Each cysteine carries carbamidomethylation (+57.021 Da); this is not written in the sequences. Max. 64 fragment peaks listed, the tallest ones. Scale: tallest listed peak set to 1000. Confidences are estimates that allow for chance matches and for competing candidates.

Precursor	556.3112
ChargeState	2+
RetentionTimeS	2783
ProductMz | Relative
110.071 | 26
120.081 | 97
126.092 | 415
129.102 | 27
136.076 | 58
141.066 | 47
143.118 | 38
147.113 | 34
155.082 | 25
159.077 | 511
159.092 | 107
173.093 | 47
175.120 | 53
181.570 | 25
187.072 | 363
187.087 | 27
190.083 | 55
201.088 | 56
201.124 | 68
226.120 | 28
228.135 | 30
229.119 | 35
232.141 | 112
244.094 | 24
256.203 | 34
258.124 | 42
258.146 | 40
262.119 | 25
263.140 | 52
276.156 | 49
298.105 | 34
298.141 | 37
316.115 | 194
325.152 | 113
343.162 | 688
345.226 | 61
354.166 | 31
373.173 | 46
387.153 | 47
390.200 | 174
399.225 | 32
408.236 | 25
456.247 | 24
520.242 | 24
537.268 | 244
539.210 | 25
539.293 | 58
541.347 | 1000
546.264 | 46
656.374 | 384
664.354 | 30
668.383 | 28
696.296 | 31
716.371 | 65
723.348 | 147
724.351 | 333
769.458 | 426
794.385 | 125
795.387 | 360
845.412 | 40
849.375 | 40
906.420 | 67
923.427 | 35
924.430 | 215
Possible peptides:
- DGK[Acetyl]LDPVIGR - confident
Modified residues: acetylation on K3
Elemental formula: C48H82N14O16
Precursor mass error: +4.1 ppm
Explained intensity: 43%
Bond coverage: 6 of 9
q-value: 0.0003
From protein: Heat shock protein 78, mitochondrial (HSP78, P33416)
Position in protein: 111-120
Annotated peaks: {"541.347": "y(5)", "343.162": "b(3)", "769.458": "y(7)", "126.092": "imm K(ac)-NH3", "656.374": "y(6)", "325.152": "b(3)-H2O", "232.141": "y(2)", "345.226": "y(3)", "175.120": "y(1)", "143.118": "imm K(ac)", "399.225": "int(K[Acetyl]LD)", "456.247": "b(4)"}

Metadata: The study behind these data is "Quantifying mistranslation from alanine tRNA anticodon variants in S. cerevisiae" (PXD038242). Source species: Saccharomyces cerevisiae. Sample conditions: material: cells; medium: medium lacking leucine and uracil. Protein digestion was performed with trypsin. The measurements used Orbitrap Eclipse as the mass spectrometer and HCD for fragmentation.